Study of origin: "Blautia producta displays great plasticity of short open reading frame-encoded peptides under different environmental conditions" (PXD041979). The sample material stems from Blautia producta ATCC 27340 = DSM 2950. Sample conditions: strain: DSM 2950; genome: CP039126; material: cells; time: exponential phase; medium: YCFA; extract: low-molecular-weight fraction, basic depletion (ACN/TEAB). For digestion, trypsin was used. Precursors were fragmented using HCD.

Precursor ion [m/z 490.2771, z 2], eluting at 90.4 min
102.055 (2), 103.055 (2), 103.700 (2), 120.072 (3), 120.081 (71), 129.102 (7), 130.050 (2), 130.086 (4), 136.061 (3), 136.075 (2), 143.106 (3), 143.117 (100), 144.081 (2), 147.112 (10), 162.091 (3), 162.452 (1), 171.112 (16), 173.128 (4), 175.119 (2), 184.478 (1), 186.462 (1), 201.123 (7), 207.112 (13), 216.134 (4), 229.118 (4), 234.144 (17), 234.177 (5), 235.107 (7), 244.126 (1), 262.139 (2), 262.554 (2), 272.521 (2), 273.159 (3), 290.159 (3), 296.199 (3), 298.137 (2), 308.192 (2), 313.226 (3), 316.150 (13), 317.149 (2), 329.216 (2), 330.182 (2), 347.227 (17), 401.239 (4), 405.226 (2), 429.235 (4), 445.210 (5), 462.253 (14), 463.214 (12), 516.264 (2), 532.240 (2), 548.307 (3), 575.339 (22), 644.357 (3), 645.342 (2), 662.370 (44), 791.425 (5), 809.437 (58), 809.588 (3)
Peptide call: GIFSLDLSK
Probability: 99%
Alternative assignments: n/a
Modifications: none
Monoisotopic mass: 978.5386 Da
Explained intensity: 86%
Protein match: HPr family phosphocarrier protein (GXM18_20570, A0ABX6JC16)
Specificity: one end was not made by the enzyme
Explained peaks: 120.081: immonium F | 129.102: y1-H2O | 130.086: y1-NH3 | 143.117: a2 | 147.112: y1 | 171.112: b2 | 173.128: SL-CO internal | 201.123: SL internal | 207.112: FS-CO internal | 216.134: y2-H2O | 229.118: LD internal | 234.144: y2 | 235.107: FS internal | 298.137: SLD-H2O internal | 316.150: SLD internal | 329.216: y3-H2O | 347.227: y3 | 405.226: y7++ | 429.235: SLDL internal | 462.253: y4 | 463.214: FSLD internal | 575.339: y5 | 644.357: y6-H2O | 645.342: y6-NH3 | 662.370: y6 | 791.425: y7-H2O | 809.437: y7